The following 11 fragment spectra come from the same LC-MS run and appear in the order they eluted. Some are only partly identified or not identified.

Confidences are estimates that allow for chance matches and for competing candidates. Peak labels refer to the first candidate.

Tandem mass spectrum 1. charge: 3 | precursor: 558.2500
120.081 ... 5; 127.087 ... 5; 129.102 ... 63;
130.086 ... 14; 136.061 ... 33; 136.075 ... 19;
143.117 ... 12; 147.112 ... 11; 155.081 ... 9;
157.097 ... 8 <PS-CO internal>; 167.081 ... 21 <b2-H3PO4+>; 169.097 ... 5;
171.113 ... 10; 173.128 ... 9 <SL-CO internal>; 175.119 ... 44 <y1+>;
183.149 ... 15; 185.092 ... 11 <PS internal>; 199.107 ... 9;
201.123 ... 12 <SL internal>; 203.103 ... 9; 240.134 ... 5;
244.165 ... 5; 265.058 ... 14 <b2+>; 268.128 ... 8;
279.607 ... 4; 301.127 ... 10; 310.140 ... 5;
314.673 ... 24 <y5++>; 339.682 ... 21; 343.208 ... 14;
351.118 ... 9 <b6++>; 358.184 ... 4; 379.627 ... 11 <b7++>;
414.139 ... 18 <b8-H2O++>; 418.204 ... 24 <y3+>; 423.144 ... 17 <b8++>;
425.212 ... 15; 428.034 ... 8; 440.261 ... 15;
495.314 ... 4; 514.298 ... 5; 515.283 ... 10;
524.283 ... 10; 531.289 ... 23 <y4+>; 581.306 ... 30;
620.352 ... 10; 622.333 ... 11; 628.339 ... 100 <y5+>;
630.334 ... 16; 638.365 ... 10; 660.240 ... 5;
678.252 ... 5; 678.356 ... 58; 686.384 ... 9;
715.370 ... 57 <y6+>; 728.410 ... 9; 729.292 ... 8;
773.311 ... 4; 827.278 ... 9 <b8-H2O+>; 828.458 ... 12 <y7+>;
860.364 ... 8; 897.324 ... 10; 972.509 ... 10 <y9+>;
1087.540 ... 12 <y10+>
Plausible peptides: {"PS[Phospho]PSHDGSLSPLQDR": "85%", "PSPS[Phospho]HDGSLSPLQDR": "10%"}
The peaks do not settle the modification site.
Matched intensity: 45%; Stretches of unproven order: P1-S2, P3-H5, Q13-D14

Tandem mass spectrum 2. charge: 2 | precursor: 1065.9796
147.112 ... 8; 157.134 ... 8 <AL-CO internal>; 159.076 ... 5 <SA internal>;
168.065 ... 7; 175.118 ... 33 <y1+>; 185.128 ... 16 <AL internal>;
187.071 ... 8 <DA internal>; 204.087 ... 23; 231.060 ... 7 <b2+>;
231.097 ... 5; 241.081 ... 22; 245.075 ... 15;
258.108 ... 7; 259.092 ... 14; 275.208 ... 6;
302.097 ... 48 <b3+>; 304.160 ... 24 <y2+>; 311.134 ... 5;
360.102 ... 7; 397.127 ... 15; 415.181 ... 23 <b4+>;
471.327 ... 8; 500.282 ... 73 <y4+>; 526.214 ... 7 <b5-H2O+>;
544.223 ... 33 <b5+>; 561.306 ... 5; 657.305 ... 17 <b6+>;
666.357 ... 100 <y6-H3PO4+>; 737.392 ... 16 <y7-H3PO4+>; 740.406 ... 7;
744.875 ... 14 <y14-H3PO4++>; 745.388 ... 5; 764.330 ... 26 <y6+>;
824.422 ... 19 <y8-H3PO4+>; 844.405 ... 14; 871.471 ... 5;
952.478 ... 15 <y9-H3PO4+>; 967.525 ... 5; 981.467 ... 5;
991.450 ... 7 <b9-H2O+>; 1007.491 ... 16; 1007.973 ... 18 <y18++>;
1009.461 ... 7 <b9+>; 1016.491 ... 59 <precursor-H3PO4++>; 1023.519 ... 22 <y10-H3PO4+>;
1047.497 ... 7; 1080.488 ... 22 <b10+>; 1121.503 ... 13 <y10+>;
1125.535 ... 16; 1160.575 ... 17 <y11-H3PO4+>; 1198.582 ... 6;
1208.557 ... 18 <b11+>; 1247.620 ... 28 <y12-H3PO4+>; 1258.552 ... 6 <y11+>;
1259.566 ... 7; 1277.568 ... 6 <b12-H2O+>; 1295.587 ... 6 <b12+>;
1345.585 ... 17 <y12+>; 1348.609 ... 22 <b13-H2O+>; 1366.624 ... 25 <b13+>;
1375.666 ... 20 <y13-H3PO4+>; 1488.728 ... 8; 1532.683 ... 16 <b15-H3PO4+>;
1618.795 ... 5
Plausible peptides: {"DDALELQSHAQSAPS[Phospho]PVER via the M+1 peak": "99%"}
Matched intensity: 76%; Stretches of unproven order: P14-S15, P16-V17

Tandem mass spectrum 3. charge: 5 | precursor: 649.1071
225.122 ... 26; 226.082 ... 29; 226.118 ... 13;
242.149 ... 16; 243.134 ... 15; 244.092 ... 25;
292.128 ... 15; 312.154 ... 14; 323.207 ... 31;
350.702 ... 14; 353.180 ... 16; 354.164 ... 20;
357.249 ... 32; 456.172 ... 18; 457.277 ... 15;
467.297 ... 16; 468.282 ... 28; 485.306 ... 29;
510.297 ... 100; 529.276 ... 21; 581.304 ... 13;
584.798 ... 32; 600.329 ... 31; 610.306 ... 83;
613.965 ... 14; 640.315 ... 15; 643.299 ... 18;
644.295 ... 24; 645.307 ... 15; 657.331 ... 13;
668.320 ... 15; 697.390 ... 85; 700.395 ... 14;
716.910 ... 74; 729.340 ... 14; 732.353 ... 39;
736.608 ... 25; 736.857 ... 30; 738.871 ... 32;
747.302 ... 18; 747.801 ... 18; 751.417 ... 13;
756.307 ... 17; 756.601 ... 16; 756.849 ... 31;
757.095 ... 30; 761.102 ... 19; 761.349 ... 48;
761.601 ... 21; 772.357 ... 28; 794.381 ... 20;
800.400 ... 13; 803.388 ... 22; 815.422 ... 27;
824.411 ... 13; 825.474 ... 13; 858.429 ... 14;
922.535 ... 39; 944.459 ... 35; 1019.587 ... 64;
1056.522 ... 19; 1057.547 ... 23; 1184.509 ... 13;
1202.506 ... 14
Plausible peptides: no reliable match

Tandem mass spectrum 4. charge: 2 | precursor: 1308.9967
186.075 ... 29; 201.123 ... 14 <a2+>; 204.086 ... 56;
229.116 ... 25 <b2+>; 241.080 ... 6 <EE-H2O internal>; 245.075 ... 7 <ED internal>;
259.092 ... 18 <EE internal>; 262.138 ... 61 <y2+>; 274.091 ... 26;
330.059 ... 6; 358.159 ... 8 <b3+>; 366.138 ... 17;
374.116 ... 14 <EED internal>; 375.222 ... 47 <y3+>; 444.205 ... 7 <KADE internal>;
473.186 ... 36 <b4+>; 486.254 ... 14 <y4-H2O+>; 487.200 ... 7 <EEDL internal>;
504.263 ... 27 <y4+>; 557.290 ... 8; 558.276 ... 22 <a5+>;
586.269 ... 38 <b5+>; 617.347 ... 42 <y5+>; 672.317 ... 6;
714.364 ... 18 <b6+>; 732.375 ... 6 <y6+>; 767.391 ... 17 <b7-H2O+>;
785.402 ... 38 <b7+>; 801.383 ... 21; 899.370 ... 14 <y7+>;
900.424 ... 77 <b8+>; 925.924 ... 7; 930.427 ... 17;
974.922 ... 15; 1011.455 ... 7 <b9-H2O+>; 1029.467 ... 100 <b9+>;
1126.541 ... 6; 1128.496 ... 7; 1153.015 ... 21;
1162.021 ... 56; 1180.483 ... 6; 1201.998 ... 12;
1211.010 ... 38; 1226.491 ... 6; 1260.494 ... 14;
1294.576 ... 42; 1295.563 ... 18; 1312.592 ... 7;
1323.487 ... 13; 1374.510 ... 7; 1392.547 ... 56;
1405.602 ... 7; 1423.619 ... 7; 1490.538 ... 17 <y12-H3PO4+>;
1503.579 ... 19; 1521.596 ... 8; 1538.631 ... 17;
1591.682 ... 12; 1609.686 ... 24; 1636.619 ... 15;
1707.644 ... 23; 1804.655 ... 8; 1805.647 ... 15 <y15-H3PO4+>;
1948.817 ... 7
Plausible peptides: {"VEEDLKADEPS[Phospho]S[Phospho]EES[Phospho]DLEIDK": "98%"}
Matched intensity: 51%; Stretches of unproven order: V1-E2, P10-E14, D20-K21

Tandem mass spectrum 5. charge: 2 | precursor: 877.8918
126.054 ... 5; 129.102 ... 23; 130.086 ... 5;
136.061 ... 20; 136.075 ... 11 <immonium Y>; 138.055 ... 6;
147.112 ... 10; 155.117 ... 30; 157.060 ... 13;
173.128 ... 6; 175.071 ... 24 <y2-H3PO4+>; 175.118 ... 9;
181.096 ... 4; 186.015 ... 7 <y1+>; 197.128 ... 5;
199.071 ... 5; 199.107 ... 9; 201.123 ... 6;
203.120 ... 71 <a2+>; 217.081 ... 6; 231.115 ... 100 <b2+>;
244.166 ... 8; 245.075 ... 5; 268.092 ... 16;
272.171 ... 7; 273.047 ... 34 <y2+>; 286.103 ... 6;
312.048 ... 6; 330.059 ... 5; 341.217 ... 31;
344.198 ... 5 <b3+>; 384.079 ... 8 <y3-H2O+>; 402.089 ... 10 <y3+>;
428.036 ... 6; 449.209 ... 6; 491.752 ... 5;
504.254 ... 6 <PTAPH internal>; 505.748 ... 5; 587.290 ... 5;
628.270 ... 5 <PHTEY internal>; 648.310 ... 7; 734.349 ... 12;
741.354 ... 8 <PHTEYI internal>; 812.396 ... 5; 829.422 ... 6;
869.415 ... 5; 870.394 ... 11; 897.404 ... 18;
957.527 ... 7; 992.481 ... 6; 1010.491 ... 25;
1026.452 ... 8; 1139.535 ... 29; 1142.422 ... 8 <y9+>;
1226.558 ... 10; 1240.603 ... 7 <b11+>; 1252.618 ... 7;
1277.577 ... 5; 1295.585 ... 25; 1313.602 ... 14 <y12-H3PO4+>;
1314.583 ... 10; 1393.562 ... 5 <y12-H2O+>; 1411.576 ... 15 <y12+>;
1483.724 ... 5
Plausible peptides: {"VMIPTAPHTEYIESS[Phospho]": "95%"}
Matched intensity: 42%; Stretches of unproven order: V1-M2, P4-A6, P7-Y11

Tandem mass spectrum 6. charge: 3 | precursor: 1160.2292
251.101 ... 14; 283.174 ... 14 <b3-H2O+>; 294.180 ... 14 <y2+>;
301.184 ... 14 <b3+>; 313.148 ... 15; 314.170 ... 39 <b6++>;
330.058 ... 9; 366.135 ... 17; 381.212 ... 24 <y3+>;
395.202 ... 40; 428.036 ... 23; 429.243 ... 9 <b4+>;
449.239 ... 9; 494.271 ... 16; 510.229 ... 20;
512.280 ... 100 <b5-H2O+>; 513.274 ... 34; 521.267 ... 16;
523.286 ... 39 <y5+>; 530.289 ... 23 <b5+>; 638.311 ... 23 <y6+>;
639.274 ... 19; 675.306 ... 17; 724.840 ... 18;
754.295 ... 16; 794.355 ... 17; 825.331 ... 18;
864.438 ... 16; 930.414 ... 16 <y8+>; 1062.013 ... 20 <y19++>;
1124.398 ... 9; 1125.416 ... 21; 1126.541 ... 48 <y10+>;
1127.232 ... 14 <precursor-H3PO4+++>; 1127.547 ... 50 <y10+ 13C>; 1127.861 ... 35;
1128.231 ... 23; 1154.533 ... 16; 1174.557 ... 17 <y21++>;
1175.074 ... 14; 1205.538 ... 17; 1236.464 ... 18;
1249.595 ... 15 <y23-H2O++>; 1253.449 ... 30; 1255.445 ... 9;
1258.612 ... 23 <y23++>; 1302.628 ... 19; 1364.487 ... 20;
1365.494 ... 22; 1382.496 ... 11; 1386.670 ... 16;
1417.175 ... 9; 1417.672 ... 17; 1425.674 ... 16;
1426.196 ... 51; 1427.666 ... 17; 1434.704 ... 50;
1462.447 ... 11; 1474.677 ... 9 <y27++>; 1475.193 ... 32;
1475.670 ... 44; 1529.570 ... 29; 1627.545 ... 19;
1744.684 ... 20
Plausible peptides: {"AKTQTPPAS[Phospho]PAPQPTEERLPSSPVYEDAASFK via the M+1 peak": "85%"}
Matched intensity: 36%; Protein: Src substrate cortactin (CTTN, A0A1D5RDP4); Protein positions: 413-444; Organism: Macaca mulatta; Stretches of unproven order: A1-T3, P7-S9, P10-A11, P12-Q13, P14-S22, P23-V24, Y25-E26, F31-K32

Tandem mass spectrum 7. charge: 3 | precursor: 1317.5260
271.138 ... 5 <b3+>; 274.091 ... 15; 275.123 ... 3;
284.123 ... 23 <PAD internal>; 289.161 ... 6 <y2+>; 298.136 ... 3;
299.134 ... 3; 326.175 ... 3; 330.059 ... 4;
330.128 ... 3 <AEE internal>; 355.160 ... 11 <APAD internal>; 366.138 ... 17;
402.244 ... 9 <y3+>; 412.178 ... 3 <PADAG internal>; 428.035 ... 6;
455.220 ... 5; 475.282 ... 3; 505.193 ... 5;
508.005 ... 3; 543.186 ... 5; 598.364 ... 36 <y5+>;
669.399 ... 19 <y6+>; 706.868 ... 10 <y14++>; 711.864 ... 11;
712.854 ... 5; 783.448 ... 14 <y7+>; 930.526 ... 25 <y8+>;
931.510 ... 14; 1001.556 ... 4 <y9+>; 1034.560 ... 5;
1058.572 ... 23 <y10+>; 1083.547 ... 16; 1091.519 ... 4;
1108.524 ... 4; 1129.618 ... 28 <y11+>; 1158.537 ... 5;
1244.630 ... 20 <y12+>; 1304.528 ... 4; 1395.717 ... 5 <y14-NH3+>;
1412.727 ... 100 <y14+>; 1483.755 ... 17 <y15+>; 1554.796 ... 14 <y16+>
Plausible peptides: {"GVNFAEEPM[Oxidation]HS[Phospho]DS[Phospho]EDGEEEEAAPADAGAFNAPVINR via the M+2 peak": "75%", "GVNFAEEP[Oxidation]MHS[Phospho]DS[Phospho]EDGEEEEAAPADAGAFNAPVINR via the M+2 peak": "15%"}
The peaks do not settle the modification site.
Protein: Protein kinase cAMP-dependent type II regulatory subunit beta (PRKAR2B, F6Q503); Protein positions: 76-111; Organism: Macaca mulatta

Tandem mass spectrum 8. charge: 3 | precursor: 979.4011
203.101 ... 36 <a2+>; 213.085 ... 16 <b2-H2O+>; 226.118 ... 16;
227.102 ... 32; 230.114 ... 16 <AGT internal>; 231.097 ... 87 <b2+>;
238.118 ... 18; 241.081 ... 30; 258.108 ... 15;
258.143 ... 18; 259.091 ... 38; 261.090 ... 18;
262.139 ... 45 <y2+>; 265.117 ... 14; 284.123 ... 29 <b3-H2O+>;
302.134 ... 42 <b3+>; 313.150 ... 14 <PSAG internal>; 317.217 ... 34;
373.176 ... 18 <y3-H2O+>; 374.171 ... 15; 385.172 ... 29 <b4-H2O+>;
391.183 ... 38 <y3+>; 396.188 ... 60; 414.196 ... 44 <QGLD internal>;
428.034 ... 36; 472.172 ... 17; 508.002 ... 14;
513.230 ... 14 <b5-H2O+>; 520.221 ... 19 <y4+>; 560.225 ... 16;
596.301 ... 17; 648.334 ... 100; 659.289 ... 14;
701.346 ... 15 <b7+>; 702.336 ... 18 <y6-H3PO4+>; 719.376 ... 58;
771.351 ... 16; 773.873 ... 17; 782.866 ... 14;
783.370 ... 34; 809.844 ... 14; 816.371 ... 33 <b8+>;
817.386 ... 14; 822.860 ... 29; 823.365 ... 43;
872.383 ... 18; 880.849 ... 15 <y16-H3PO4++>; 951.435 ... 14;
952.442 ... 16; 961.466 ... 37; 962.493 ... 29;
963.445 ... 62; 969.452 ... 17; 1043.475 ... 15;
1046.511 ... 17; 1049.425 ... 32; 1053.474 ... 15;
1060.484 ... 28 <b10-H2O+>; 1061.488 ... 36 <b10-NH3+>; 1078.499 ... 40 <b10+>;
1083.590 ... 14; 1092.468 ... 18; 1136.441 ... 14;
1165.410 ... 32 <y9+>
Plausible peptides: {"TEATQGLDYVPSAGTIS[Phospho]PTS[Phospho]S[Phospho]LEEDK": "40%", "TEATQGLDYVPSAGTIS[Phospho]PT[Phospho]SS[Phospho]LEEDK": "20%", "TEATQGLDYVPSAGT[Phospho]IS[Phospho]PTSS[Phospho]LEEDK": "5%"}
The peaks do not settle the modification site.

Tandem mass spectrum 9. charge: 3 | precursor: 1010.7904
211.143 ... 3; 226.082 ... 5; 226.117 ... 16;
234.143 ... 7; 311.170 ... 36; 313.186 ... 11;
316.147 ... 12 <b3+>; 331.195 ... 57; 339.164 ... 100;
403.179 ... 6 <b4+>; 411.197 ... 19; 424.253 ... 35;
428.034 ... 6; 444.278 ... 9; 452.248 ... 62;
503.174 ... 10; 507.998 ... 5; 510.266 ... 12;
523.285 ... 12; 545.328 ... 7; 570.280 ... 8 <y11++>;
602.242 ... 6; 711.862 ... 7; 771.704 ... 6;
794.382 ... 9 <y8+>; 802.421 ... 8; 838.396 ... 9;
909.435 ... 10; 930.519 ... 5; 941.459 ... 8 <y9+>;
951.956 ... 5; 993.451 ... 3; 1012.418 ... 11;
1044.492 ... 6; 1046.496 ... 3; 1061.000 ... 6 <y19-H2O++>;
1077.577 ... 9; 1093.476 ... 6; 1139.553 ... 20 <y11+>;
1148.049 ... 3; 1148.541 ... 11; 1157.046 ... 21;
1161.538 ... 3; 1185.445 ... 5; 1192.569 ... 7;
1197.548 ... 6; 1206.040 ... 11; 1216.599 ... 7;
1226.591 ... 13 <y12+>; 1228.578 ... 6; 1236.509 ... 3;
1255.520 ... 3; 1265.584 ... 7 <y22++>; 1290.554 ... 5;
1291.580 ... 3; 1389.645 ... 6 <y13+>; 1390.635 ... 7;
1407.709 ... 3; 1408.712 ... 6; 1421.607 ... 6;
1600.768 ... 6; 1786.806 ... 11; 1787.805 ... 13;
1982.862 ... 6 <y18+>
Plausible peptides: {"SDISPLT[Phospho]PRESS[Phospho]PLYSPTFSDSTSAVK via the M+1 peak": "35%", "SDISPLTPRES[Phospho]S[Phospho]PLYSPTFSDSTSAVK via the M+1 peak": "20%", "SDIS[Phospho]PLTPRESS[Phospho]PLYSPTFSDSTSAVK via the M+1 peak": "15%", "SDISPLT[Phospho]PRES[Phospho]SPLYSPTFSDSTSAVK via the M+1 peak": "5%"}
The peaks do not settle the modification site.

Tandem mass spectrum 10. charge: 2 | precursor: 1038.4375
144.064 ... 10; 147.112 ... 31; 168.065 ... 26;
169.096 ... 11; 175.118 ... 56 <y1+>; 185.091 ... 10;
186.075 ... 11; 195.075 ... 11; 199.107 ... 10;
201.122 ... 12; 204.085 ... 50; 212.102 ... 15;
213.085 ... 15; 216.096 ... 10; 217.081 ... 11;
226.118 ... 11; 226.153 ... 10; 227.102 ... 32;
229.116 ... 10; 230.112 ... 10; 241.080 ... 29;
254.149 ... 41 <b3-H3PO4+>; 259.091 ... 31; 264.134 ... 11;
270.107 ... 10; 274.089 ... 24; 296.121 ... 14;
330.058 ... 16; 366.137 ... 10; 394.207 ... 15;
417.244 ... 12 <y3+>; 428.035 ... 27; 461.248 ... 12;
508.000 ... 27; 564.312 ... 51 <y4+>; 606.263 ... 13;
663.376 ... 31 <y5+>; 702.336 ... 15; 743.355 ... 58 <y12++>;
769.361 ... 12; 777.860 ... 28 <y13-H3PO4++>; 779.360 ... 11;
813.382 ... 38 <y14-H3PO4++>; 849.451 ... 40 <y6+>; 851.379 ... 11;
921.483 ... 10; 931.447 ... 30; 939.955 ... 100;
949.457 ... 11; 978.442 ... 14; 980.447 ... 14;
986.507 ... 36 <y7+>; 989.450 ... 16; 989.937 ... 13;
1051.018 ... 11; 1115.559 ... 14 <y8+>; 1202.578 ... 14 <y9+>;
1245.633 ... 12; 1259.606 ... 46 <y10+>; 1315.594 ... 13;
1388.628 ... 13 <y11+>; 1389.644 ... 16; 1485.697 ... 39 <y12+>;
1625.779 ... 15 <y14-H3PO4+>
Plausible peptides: {"S[Phospho]LAAS[Phospho]PEGSEHWVFIER via the M+1 peak": "99%"}
Matched intensity: 38%; Stretches of unproven order: S1-S5, I15-E16

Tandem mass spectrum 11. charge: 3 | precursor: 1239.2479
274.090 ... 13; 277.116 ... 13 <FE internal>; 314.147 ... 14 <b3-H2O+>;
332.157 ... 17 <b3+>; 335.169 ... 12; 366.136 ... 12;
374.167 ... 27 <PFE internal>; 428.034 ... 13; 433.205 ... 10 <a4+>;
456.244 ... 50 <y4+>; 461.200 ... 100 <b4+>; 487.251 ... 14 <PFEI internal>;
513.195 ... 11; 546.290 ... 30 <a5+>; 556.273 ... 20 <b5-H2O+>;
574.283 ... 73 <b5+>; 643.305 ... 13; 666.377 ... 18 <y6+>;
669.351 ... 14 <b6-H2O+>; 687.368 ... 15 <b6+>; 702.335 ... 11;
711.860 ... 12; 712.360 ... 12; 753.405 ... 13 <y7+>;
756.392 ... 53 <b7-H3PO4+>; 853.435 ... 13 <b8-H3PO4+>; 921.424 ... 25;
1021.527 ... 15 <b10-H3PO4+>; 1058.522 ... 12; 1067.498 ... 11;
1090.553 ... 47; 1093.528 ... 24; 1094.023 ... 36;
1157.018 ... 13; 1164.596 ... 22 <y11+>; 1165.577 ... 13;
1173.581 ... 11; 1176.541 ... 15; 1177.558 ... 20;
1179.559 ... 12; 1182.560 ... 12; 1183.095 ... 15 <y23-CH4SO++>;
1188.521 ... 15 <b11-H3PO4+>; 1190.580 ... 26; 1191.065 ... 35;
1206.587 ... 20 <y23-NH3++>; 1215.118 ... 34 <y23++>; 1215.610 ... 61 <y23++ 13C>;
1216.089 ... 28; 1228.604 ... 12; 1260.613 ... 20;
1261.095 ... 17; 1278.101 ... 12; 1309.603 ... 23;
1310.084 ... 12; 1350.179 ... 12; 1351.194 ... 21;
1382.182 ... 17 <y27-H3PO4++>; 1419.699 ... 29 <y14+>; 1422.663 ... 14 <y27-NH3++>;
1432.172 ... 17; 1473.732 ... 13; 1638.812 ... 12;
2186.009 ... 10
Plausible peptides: {"SPFEIIS[Phospho]PPAS[Phospho]PPEM[Oxidation]VGQRVPSAPGQESPIPDPK via the M+1 peak": "90%"}
Matched intensity: 54%; Stretches of unproven order: S1-F3, S7-S11, P12-V20, P21-A23, P24-E27, P29-I30, P31-K34

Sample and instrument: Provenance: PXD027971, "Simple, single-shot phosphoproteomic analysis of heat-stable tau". Species listed for the study: Macaca mulatta and Rattus norvegicus. The study develops an antibody-free, single-shot LC-MS/MS method to profile phosphorylation across the whole heat-stable tau protein, first in young versus aged rat frontal cortex and then in rhesus macaque prefrontal cortex. Macaques of different ages, young (<18 years) and aged (>18 years), including an aged animal with known low tau phosphorylation, were analysed. Each sample was run as total lysate and after TiO2 phosphopeptide enrichment, using either DTT or TCEP reduction. Experimental condition: material: dorsolateral prefrontal cortex; time: 28.6 years of age; age group: aged; extract: heat-stable fraction, TiO2 phosphopeptide enrichment. The digestion used trypsin. Instrument for these spectra: Q Exactive.